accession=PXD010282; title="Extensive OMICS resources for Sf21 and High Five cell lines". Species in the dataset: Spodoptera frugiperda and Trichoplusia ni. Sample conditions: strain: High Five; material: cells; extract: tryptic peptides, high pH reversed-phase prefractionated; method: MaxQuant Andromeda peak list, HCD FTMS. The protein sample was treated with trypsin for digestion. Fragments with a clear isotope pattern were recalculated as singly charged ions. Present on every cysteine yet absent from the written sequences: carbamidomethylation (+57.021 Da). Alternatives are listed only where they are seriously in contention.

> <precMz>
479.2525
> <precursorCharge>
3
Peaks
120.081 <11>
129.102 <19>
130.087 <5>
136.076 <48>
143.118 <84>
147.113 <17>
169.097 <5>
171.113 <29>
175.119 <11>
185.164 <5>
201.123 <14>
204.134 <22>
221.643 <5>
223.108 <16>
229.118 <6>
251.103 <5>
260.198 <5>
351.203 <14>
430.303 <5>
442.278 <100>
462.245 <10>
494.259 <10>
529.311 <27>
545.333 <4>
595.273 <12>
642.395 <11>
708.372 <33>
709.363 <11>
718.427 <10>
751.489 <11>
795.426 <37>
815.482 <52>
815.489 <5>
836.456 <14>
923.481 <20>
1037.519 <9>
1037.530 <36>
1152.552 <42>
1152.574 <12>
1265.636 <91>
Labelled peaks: y1 +K 147.113 | y2 +G 204.134 | y3 +F 351.203 | y5 +DE 595.273 | y7 +KL 836.456 | y8 +S 923.481 | y8^2 462.245 | y9 +N 1037.530 | y10 +D 1152.552 | y11 +L 1265.636 | b2 +AV 171.113 | y1-H2O 129.102 | y1-NH3 130.087 | a2 143.118 | internal-LD-CO 201.123 | internal-LD 229.118 | Imm-F 120.081
Possible sequences:
1) AVLDNSKLDEFGK, high
Formula: C63H102N16O22 | Calculated mass: 1434.7355 Da | Precursor error: +0.1 ppm | Matched intensity: 50% | Bond coverage: 9 of 12 | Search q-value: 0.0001 | Protein's organism: Trichoplusia ni | Observed mass: 1434.736 Da